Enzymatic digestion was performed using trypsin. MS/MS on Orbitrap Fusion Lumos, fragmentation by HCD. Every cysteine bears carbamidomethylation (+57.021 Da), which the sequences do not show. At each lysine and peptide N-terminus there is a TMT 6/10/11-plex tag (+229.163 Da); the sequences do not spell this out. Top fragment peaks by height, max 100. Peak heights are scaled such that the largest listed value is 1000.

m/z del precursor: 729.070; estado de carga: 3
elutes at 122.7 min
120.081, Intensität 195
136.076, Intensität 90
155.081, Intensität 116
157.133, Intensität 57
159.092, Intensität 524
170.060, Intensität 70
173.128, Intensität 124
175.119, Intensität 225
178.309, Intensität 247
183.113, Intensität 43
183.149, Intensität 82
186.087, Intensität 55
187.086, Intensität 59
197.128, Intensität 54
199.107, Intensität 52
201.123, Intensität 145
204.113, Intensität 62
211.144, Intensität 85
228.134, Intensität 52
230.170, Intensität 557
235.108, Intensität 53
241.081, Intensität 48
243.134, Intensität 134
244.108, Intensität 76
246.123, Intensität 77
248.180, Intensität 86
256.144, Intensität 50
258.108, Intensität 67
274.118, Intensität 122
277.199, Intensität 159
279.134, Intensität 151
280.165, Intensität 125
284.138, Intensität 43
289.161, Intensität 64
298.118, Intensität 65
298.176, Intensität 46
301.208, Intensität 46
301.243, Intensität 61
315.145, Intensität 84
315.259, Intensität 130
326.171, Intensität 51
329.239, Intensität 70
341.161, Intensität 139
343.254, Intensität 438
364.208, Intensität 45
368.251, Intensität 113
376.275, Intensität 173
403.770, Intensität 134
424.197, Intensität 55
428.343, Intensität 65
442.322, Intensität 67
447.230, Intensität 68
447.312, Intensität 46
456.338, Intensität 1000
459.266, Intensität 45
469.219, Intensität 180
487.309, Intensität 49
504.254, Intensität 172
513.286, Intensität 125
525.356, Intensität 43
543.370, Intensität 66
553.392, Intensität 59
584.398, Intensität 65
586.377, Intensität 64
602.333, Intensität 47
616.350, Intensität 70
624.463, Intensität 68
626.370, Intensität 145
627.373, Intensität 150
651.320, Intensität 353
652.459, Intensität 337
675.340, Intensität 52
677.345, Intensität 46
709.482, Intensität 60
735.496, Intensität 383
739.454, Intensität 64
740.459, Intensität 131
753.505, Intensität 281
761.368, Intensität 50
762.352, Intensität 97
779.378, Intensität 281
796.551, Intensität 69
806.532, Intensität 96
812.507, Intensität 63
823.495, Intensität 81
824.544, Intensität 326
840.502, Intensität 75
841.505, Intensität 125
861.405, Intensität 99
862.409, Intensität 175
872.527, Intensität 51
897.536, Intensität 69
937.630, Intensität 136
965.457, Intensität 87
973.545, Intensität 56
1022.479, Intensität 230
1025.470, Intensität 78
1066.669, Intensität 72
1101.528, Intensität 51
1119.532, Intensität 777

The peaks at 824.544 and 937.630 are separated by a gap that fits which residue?
Peak-to-peak difference 113.086; matches leucine or isoleucine (L/I), residue mass 113.084.

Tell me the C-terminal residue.
The residue is arginine (R).

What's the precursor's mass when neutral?
2184.188 Da. Working: subtract the proton mass 1.00728 from the m/z, then multiply by 3.

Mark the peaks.
175.119: y1; 289.161: y3; 447.230: y5; 504.254: y6; 651.320: y7; 779.378: y8; 965.457: y9; 1022.479: y10; 1119.532: y11; 343.254: b1; 456.338: b2; 553.392: b3; 652.459: b4; 753.505: b5; 824.544: b6; 937.630: b7; 1066.669: b8; 761.368: y8-H2O; 762.352: y8-NH3; 1101.528: y11-H2O; 735.496: b5-H2O; 806.532: b6-H2O; 315.259: a1; 428.343: a2; 624.463: a4; 796.551: a6; 155.081: int(PG); 173.128: int(VT-CO); 183.113: int(VT-H2O); 183.149: int(LP-CO); 186.087: int(AGG); 197.128: int(PV); 201.123: int(VT); 211.144: int(LP); 243.134: int(LE); 244.108: int(GW); 280.165: int(PVT-H2O); 298.176: int(PVT); 315.145: int(WQ); 341.161: int(PGW); 469.219: int(PGWQ); 120.081: F immonium; 159.092: W immonium; 230.170: intact tag

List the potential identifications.
LLPVTALEPGWQFGSAGGR, confident, 99%
Looks chimeric with: GPELLTM[Oxidation]WFGESEANVR (3+, m/z 727.70): 459.266: y4; 513.286: b3; 626.370: b4; 675.340: y6; 739.454: b5; 840.502: b6; 861.405: y8